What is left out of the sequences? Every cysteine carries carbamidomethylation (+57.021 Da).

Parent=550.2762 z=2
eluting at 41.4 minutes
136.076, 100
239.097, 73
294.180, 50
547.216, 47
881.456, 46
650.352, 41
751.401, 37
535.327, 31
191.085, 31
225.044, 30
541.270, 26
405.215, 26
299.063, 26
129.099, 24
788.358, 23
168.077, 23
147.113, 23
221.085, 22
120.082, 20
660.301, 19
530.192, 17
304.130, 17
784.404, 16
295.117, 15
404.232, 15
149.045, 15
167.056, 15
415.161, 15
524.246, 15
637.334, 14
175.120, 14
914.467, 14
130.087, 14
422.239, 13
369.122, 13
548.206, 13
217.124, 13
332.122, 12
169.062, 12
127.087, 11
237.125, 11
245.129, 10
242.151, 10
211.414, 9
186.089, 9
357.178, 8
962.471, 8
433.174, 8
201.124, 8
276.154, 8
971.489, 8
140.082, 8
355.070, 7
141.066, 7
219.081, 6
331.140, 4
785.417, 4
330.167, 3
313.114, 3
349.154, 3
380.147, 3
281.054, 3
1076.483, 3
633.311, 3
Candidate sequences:
#1 QGYTDIQFK, very high
PTMs: none | Elemental formula: C50H74N12O16 | Theoretical neutral mass: 1098.5346 Da | Mass error: +3.0 ppm | Matched intensity: 53% | Backbone bonds with an ion: 8 of 8 | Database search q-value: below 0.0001
Matched peaks: 147.113 -> y1, 294.180 -> y2, 422.239 -> y3, 535.327 -> y4, 650.352 -> y5, 751.401 -> y6, 914.467 -> y7, 971.489 -> y8, 186.089 -> b2, 349.154 -> b3, 130.087 -> y1-NH3, 404.232 -> y3-H2O, 405.215 -> y3-NH3, 168.077 -> b2-H2O, 169.062 -> b2-NH3, 331.140 -> b3-H2O, 332.122 -> b3-NH3, 433.174 -> b4-NH3, 547.216 -> b5-H2O, 548.206 -> b5-NH3, 660.301 -> b6-H2O, 788.358 -> b7-H2O, 541.270 -> precursor-H2O 2+, 242.151 -> int(IQ), 330.167 -> int(TDI), 357.178 -> int(DIQ), 380.147 -> int(YTD), 120.082 -> F immonium, 136.076 -> Y immonium

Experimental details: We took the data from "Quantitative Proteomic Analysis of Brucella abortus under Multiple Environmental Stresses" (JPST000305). The sample under study is from Brucella abortus. Recorded for this sample: strain: 104-M; material: cells. Proteins were digested with trypsin. Which instrument? Q Exactive.